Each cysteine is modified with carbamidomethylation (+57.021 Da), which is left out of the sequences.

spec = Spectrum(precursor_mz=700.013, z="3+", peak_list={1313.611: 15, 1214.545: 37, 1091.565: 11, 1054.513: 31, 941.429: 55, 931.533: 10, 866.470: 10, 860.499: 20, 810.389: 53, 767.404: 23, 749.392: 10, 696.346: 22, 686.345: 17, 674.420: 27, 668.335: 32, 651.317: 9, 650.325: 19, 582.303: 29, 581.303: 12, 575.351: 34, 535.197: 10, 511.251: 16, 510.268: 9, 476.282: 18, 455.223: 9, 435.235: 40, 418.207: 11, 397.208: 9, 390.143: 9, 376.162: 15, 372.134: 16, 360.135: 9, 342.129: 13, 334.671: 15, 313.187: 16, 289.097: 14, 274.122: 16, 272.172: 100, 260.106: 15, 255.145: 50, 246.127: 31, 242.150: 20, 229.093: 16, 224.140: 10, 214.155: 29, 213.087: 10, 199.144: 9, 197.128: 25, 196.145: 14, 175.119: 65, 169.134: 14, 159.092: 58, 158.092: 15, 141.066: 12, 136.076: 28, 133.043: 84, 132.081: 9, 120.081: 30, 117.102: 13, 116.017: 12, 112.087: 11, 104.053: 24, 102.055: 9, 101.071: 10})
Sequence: QLATGGASVVCLMNNFYPR, probability 0.99
Modified residues: only the fixed ones | Theoretical neutral mass: 2097.0136 Da | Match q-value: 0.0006 | Observed mass: 2097.017 Da | Order not shown by the fragments: Q1-L2, T4-S8
What each peak is: y2 at 272.172 | imm(C(cam)) at 133.043 | y1 at 175.119 | y7 at 941.429 | y6 at 810.389 | y2-NH3 at 255.145 | y3 at 435.235 | y9 at 1214.545 | b8-H2O at 668.335 | y8 at 1054.513 | int CL-CO at 246.127 | imm(F) at 120.081 | y4 at 582.303 | a2 at 214.155 | imm(Y) at 136.076 | imm(M) at 104.053 | b9-H2O at 767.404 | y5 at 696.346 | b2 at 242.150 | b8 at 686.345 | b3 at 313.187 | b6-NH3 at 511.251 | int NN at 229.093 | int CL at 274.122 | int VC at 260.106 | y1-NH3 at 158.092 | y10 at 1313.611 | int NNF at 376.162 | b7-H2O at 581.303 | y3-NH3 at 418.207 | imm(R-NH3) at 112.087 | b2-H2O at 224.140 | b10-H2O at 866.470 | a1 at 101.071 | b4-NH3 at 397.208 | int VV at 199.144 | int MNN at 360.135 | b6-H2O at 510.268

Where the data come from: Organism of origin: Rattus norvegicus. Protease for the digest: trypsin.